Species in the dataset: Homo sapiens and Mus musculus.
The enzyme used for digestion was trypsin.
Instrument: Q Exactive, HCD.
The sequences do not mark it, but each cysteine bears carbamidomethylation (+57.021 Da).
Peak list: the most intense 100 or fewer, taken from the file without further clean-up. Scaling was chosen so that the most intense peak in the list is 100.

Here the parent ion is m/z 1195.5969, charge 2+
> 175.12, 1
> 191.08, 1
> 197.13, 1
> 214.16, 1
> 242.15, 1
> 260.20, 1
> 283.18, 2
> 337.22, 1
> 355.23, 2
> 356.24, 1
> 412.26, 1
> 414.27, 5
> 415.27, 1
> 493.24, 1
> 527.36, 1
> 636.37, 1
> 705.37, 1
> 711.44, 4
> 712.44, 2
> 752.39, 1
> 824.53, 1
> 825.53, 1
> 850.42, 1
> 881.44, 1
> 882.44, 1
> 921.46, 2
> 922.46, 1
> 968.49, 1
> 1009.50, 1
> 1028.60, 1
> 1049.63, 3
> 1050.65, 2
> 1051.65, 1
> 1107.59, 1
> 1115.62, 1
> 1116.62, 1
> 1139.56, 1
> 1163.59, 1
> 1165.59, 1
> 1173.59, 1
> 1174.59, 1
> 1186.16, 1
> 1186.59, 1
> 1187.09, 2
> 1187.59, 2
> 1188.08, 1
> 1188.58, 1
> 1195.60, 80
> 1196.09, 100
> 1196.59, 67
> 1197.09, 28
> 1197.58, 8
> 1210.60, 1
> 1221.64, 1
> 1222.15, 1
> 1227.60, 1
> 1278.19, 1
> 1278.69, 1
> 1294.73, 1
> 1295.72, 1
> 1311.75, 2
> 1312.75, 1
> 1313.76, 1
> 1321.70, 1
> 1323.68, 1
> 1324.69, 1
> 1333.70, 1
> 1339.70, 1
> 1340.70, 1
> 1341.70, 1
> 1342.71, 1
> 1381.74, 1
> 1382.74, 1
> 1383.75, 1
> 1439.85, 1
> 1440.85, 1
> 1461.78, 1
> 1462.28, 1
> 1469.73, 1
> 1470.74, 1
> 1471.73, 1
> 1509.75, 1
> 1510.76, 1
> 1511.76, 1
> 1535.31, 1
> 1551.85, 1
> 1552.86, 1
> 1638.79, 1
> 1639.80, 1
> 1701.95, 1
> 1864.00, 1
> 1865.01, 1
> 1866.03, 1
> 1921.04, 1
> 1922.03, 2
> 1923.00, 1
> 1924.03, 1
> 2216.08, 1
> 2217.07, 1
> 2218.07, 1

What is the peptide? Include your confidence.
[Gln->pyro-Glu]-QLRELEEQFALEAGGYQAGAAR (confident)

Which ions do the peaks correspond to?
175.12 = y(1), 197.13 = a(2), 493.24 = b(4)-NH3, 752.39 = b(6), 850.42 = y(9), 881.44 = b(7), 882.44 = b(7) M+1, 921.46 = y(10), 922.46 = y(10) M+1, 1009.50 = b(8), 1139.56 = b(9)-NH3, 1163.59 = y(12), 1186.59 = precursor-H2O++, 1187.09 = precursor-NH3++, 1187.59 = precursor-NH3++ M+1, 1195.60 = precursor++, 1196.09 = precursor++ M+1, 1196.59 = precursor++ M+2, 1197.09 = precursor++ M+3, 1210.60 = b(10)-NH3, 1227.60 = b(10), 1340.70 = b(11), 1341.70 = b(11) M+1, 1342.71 = b(11) M+2, 1469.73 = b(12), 1470.74 = b(12) M+1, 1509.75 = y(15), 1510.76 = y(15) M+1, 1511.76 = y(15) M+2, 1638.79 = y(16), 1639.80 = y(16) M+1, 2216.08 = b(21), 2217.07 = b(21) M+1, 2218.07 = b(21) M+2

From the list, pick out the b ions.
b6, b7, b8, b10, b11, b12 and b21.